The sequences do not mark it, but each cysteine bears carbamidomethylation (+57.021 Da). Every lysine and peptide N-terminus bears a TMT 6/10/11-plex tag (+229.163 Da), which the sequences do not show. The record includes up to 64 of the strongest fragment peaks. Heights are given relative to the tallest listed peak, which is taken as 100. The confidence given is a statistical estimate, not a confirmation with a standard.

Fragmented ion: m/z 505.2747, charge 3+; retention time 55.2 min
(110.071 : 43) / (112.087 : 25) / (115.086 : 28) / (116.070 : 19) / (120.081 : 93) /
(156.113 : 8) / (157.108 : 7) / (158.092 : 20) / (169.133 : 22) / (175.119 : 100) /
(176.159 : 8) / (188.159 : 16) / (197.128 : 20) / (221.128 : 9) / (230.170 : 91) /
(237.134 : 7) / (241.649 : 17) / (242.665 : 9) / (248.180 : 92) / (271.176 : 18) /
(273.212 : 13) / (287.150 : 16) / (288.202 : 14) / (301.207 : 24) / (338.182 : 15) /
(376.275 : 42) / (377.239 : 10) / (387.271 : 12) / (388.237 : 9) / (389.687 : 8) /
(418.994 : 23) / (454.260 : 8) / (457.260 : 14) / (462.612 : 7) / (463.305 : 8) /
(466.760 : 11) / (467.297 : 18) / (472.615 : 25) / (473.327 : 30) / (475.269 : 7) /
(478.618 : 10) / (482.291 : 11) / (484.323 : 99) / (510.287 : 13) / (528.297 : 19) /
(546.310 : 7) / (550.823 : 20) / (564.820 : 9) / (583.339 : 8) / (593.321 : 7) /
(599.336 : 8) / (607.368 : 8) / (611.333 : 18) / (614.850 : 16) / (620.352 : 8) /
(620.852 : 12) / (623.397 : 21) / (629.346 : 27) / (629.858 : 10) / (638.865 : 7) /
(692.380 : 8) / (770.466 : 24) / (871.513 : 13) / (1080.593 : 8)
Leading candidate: ASSAT[Phospho]FRPVIR (prob. 0.65) / ASS[Phospho]ATFRPVIR (prob. 0.30)
Localization is not certain.
Peaks accounted for (top candidate):
112.087 → Imm-R-NH3
120.081 → Imm-F
157.108 → y(1)-H2O
158.092 → y(1)-NH3
169.133 → internal PV-CO
175.119 → y(1)
197.128 → internal PV
230.170 → tag ion
242.665 → y(4)^2
271.176 → y(2)-NH3
273.212 → a(1)
288.202 → y(2)
301.207 → b(1)
387.271 → y(3)
388.237 → b(2)
457.260 → b(3)-H2O
466.760 → b(7)-H3PO4^2
467.297 → y(4)-NH3
472.615 → precursor-H3PO4^3
475.269 → b(3)
484.323 → y(4)
528.297 → b(4)-H2O
546.310 → b(4)
564.820 → b(9)-H3PO4^2
623.397 → y(5)-NH3
629.346 → b(5)-H3PO4
770.466 → y(6)-NH3

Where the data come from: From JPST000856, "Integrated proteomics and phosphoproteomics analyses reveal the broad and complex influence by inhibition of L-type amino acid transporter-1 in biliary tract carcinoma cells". Sample origin: Homo sapiens. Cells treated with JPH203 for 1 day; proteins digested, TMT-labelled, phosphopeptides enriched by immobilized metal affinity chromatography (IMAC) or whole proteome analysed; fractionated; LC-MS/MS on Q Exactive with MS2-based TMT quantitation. Sample conditions: strain: KKU-213; material: biliary tract cancer cells; extract: IMAC phosphopeptide enrichment. Protein digestion was performed with trypsin. Mass spectrometer: Q Exactive.